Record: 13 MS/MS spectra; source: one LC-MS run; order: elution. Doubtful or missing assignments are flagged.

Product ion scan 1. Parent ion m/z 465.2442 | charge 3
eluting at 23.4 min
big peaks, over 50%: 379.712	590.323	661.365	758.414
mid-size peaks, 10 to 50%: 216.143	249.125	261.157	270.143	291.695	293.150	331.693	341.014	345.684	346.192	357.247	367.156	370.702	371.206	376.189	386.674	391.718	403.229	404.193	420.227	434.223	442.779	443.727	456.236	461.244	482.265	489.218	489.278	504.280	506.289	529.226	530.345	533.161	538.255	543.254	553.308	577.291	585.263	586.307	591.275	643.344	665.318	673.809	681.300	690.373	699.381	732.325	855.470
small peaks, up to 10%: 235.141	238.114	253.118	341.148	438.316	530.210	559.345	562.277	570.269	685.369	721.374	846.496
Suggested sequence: RPLDAHLAGSDNK
Match confidence: 99%
Annotation:
y2	261.157
b6^2+	345.684
y3	376.189
b4	482.265
b5	553.308
y11-NH3^2+	562.277
y6	591.275
b6	690.373

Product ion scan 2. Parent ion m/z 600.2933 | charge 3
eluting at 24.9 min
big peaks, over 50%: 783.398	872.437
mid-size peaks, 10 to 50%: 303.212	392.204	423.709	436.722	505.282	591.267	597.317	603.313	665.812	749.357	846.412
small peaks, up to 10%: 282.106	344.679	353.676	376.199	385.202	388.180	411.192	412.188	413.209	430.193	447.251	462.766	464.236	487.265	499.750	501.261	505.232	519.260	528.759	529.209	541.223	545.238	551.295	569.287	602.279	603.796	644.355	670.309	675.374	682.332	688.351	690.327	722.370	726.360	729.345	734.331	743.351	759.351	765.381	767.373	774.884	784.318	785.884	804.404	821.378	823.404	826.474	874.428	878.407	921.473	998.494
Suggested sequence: DLLQHASGVGNSN[Deamidated]SDKR
Match confidence: 55%
Next best: DLLQHASGVGN[Deamidated]SNSDKR (confidence 35%)
The doubt is over which residue is modified.
Annotation, taking the likeliest candidate:
y2	303.212
y7^2+	411.192
y4-H2O	487.265
y4	505.282
y5-H2O	602.279
y14^2+	729.345
b7	765.381
y15^2+	785.884
b8-H2O	804.404
y7	821.378
y8	878.407
b9	921.473

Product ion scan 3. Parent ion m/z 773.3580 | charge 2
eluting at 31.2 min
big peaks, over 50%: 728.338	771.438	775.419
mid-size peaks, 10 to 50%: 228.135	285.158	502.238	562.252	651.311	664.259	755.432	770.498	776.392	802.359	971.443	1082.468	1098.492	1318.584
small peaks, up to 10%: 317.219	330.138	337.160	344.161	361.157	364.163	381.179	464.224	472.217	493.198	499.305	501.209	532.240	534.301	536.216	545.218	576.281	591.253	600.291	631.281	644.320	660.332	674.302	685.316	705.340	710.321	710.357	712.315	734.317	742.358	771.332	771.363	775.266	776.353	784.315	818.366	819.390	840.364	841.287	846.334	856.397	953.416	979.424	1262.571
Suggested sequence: NLGYQNQPEHQAF
Match confidence: 99%
Annotation:
b2	228.135
b3	285.158
int(HQA)	337.160
int(PEH)	364.163
y4	502.238
b5	576.281
y5	631.281
y6-H2O	710.321
y6	728.338
b7	818.366
y7	856.397
y8-NH3	953.416
y9	1098.492
y11	1318.584

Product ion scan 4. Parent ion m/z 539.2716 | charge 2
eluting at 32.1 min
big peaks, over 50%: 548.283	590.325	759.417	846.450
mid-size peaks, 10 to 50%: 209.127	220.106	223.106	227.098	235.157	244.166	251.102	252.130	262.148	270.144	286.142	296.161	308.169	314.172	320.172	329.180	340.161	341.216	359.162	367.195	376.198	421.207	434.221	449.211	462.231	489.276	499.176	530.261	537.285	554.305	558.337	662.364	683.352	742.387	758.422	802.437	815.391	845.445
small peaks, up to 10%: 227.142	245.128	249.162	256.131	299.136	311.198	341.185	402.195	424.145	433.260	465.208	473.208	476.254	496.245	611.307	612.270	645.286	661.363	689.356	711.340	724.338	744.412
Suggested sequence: [Delta:H(2)C(2)]-VHGLDYYGK
Match confidence: 90%
Annotation:
a2	235.157
int(GLD)	286.142
int(HGL)	308.169
b3	320.172
y3	367.195
b4	433.260
y4	530.261
b5	548.283
y5	645.286
a6	683.352
b6	711.340
y7	815.391

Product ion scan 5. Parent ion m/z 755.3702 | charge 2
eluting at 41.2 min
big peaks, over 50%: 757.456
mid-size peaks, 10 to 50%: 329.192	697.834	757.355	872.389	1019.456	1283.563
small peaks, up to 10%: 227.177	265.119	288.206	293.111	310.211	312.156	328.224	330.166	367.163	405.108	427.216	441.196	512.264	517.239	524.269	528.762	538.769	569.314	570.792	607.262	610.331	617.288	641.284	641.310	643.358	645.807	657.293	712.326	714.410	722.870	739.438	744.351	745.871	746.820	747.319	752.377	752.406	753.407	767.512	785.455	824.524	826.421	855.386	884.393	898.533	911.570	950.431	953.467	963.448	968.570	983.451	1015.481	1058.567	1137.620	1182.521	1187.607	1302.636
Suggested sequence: ILTYFN[Deamidated]GENQPGR
Match confidence: 99%
Annotation:
b2	227.177
b3-H2O	310.211
b3	328.224
y3	329.192
y7	757.355
y8	872.389
y9	1019.456
y10	1182.521
y11	1283.563

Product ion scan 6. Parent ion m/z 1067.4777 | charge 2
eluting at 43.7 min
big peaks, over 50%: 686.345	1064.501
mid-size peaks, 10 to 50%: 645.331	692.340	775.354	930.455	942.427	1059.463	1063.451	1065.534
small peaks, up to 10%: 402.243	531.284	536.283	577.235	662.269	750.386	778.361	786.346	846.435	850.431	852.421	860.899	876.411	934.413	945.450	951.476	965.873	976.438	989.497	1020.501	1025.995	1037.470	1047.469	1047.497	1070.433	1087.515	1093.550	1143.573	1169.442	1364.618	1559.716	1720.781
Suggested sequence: SYYYGNENNVDGLNELNR
Match confidence: 90%
Annotation:
y3	402.243
y4	531.284
b4	577.235
y5	645.331
y15^2+	860.899
y8	930.455
y16^2+	942.427
y10	1143.573
y15	1720.781

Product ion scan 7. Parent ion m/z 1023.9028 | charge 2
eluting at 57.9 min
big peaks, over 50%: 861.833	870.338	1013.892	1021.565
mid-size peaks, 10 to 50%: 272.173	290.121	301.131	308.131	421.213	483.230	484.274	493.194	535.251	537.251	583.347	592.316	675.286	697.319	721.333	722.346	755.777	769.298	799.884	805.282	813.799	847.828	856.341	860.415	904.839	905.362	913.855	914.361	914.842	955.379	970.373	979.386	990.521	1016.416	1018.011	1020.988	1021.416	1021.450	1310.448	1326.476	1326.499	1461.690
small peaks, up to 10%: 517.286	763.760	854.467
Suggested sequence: QEEDQDHDDDVWNISMA
Match confidence: 90%
Annotation:
y3-H2O	290.121
int(WN)	301.131
y3	308.131
y4	421.213
y5	535.251
y6	721.333
b13-NH3^2+	805.282
b13^2+	813.799
b14-NH3^2+	861.833
b14^2+	870.338
b15-H2O^2+	904.839
b15-NH3^2+	905.362
b15^2+	913.855
b15^2+ 13C	914.361
b16-H2O^2+	970.373
b16^2+	979.386
b11	1326.476

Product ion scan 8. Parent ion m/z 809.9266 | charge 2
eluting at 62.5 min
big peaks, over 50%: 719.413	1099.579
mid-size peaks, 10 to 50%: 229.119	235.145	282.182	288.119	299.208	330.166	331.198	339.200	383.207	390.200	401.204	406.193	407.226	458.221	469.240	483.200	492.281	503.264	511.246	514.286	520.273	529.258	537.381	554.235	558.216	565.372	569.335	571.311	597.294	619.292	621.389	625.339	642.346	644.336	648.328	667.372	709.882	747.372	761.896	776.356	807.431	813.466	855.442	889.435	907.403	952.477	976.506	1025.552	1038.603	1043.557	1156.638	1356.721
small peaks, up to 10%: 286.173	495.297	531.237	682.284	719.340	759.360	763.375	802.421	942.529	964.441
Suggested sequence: VYGSLPLIGSWDPSK
Match confidence: 90%
Annotation:
a2	235.145
y3	331.198
a5	492.281
b5	520.273
y6	719.340
y7	776.356
y8	889.435
y10	1099.579
y13	1356.721

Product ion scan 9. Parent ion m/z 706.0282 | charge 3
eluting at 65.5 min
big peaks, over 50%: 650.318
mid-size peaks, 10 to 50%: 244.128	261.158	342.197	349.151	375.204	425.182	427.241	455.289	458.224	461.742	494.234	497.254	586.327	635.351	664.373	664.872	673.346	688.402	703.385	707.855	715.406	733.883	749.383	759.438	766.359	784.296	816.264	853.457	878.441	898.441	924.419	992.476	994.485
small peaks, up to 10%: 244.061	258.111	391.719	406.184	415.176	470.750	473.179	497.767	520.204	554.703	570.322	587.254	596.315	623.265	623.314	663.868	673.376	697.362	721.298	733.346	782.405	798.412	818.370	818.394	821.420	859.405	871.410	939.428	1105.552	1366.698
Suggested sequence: GHVLDLFASALDQVGVAEM[Oxidation]K
Match confidence: 90%
Annotation:
b7^2+	391.719
b9-H2O^2+	461.742
b9^2+	470.750
y4	494.234
b10-H2O^2+	497.254
y12-H2O^2+	623.314
b6	635.351
y6	650.318
b14^2+	733.883
y7	749.383
b7	782.405
b8	853.457
y9	992.476
y10	1105.552

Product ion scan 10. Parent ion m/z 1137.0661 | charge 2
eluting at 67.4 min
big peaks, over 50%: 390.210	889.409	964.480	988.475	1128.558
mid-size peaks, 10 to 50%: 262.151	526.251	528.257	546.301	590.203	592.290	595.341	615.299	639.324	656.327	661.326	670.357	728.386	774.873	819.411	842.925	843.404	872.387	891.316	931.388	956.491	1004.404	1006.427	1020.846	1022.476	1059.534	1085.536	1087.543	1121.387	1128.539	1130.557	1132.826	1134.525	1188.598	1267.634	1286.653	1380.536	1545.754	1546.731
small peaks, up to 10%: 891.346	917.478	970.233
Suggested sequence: LDDISIADIETVVNNN[Deamidated]GVGASR
Match confidence: 98%
Annotation:
y2	262.151
y4	390.210
b5-H2O	526.251
y6	546.301
b6-H2O	639.324
y7	661.326
b7	728.386
b8	843.404
y9-NH3	872.387
y9	889.409
b9	956.491
y10	988.475
b10	1085.536
y11	1087.543
parent-NH3^2+	1128.558
y12	1188.598
b12-H2O	1267.634
y15	1545.754

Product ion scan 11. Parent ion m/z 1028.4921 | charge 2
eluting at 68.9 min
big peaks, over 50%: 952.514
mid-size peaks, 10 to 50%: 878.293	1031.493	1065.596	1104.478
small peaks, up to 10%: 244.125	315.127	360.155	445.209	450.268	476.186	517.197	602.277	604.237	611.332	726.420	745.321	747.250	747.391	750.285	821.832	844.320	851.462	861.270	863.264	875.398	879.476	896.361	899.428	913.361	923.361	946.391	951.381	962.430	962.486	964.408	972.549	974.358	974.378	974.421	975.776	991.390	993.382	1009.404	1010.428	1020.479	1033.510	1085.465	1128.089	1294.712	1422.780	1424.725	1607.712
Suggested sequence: IMDNC[Carbamidomethyl]EDIIPEYLGFVK
Match confidence: 90%
Annotation:
b3	360.155
y4	450.268
y6	726.420
b7-NH3	861.270
b7	878.293
y8	952.514
b8-NH3	974.358
b8	991.390
y9	1065.596
b9	1104.478

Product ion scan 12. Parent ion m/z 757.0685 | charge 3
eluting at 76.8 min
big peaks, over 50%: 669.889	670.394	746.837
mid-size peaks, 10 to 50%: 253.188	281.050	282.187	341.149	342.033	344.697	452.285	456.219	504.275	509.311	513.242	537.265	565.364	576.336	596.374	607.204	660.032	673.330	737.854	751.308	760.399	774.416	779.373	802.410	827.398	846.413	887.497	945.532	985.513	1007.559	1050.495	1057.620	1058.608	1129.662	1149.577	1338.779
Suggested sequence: QAIGLLPENALVGFVSFGTQAH
Match confidence: 90%
Annotation:
y4	456.219
y5	513.242
b6	596.374
y8	846.413
b10	1007.559
y10	1050.495
y11	1149.577

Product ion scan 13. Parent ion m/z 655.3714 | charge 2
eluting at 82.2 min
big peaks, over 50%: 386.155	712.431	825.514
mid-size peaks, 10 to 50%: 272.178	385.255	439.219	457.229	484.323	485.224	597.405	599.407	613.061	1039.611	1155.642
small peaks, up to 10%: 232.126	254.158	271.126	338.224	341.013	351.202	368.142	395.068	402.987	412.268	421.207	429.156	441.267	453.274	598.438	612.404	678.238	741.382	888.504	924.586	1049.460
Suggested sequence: [Acetyl]-LDDVIDLVIPR
Match confidence: 85%
Annotation:
y2-H2O	254.158
b2	271.126
b3-H2O	368.142
y3	385.255
b3	386.155
int(VIDL)	441.267
a4	457.229
y4	484.323
b4	485.224
y5	597.405
y6	712.431
y7	825.514
y8	924.586
y9	1039.611

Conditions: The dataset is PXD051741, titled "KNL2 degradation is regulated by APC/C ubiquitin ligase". In terms of species, the sample is from Arabidopsis thaliana. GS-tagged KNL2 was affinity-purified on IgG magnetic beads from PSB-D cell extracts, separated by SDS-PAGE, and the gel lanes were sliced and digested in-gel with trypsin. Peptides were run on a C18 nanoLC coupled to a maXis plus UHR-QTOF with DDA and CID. Proteins were subjected to digestion with trypsin. MS used: maXis.